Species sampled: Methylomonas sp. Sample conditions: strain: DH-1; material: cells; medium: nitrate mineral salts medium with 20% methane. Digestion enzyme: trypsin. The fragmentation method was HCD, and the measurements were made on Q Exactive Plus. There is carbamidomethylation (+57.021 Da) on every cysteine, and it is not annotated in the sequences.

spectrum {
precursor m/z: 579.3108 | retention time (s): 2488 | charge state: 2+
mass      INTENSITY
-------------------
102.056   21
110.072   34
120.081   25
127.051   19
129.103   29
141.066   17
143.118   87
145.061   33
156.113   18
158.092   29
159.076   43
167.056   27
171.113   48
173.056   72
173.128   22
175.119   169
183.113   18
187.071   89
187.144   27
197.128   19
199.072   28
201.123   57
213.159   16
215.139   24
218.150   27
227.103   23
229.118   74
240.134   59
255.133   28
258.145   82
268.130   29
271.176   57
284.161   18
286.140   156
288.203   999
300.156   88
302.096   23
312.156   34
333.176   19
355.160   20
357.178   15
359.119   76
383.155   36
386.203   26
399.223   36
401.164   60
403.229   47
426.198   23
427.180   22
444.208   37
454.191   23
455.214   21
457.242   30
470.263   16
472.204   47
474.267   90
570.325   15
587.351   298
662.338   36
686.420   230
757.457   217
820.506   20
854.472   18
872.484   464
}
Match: N[Deamidated]GIDAVLADLR
Probability: 50%
Other contenders: N[Deamidated]GIDAVLADIR (50%)
Mass alone cannot separate the I and L versions.
Observed mass: 1156.607 Da
Fragment matches (best match): 143.118 = int(GI-CO); 145.061 = a2; 158.092 = y1-NH3; 159.076 = int(DA-CO); 171.113 = int(GI); 173.056 = b2; 175.119 = y1; 187.071 = int(DA); 201.123 = int(ID-CO); 213.159 = int(VL); 229.118 = int(ID); 258.145 = a3; 268.130 = b3-H2O; 271.176 = y2-NH3; 286.140 = b3; 288.203 = y2; 300.156 = int(IDA); 357.178 = int(GIDA); 383.155 = b4-H2O; 386.203 = y3-NH3; 399.223 = int(IDAV); 401.164 = b4; 403.229 = y3; 444.208 = a5; 454.191 = b5-H2O; 457.242 = y4-NH3; 472.204 = b5; 474.267 = y4; 570.325 = y5-NH3; 587.351 = y5; 686.420 = y6; 757.457 = y7; 854.472 = y8-H2O; 872.484 = y8